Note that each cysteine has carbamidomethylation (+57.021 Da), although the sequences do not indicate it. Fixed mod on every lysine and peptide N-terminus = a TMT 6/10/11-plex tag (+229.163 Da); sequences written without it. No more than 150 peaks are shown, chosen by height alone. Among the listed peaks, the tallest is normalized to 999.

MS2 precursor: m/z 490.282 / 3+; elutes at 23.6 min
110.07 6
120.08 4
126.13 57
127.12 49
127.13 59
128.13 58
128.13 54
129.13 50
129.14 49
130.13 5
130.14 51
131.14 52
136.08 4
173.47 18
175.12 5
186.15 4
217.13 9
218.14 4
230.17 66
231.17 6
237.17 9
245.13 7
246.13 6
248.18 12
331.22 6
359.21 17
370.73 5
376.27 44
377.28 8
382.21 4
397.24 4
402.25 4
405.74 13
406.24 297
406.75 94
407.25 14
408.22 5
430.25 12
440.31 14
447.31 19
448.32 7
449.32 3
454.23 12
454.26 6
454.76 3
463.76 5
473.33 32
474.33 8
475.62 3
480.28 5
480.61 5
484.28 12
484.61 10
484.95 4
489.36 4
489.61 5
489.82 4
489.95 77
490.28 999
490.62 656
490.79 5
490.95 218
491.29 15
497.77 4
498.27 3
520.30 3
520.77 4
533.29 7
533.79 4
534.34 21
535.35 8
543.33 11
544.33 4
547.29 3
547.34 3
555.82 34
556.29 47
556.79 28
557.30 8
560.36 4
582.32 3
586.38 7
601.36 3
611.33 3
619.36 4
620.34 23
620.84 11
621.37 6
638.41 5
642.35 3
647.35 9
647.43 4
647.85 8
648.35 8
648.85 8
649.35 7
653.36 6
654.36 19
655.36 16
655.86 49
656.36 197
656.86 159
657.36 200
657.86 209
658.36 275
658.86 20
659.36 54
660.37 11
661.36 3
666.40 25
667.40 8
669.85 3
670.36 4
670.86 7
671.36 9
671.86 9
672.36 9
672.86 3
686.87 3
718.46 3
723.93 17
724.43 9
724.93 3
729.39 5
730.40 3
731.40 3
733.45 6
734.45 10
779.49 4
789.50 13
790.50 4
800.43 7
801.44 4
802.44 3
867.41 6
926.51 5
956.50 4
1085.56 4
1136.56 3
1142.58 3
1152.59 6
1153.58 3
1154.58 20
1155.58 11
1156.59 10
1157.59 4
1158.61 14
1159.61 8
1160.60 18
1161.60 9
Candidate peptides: no reliable match

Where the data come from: organism=Thermochaetoides thermophila. Conditions of this sample: strain: CGMCC 3.17990; material: mycelium; medium: CCM medium; time: 3 days growth; temperature: 30, 50 and 55 °C mixed in one TMT set; fraction: 17. Protease used: trypsin. Fragmentation was carried out by HCD, with Q Exactive Plus as the instrument.